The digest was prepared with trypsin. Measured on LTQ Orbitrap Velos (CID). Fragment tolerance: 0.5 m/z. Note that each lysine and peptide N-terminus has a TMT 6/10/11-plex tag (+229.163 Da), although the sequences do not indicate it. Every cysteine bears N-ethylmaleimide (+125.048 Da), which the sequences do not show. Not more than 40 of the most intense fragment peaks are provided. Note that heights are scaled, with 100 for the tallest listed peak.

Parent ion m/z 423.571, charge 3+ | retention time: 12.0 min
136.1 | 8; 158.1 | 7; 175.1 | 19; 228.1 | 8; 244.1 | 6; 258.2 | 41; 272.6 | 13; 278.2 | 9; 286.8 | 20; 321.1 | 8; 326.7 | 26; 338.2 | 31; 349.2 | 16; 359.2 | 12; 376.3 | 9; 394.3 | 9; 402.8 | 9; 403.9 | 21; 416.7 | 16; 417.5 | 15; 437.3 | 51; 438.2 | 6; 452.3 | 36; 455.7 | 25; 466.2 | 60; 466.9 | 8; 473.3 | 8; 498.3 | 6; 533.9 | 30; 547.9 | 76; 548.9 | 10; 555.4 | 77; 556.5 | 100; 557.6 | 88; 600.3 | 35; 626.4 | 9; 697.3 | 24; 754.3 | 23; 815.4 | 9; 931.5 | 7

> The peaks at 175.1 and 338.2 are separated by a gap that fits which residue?
Between the peaks lies a gap of 163.1, matching tyrosine (Y), for which the residue mass is 163.1.

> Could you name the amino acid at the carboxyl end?
Arginine, i.e. R.

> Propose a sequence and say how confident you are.
* ERGPYVYR, probability 0.99

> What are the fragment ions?
imm Y at 136.1, y1-NH3 at 158.1, y1 at 175.1, b2++ at 258.2, b3++ at 286.8, y2-NH3 at 321.1, y2 at 338.2, y5++ at 349.2, b1 at 359.2, b5++ at 416.7, y3 at 437.3, y3 isotope at 438.2, y7++ at 455.7, b6++ at 466.2, b2-NH3 at 498.3, b7++ at 547.9, y4 at 600.3, y5 at 697.3, y6 at 754.3, b5-NH3 at 815.4, b6 at 931.5

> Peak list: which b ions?
b1, b2, b3, b5, b6 and b7.

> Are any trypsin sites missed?
After R2; 1 in total.

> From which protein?
Scavenger receptor class B member 1 (Scarb1, Q61009), residues 88 to 95.

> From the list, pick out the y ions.
y1, y2, y3, y4, y5, y6 and y7.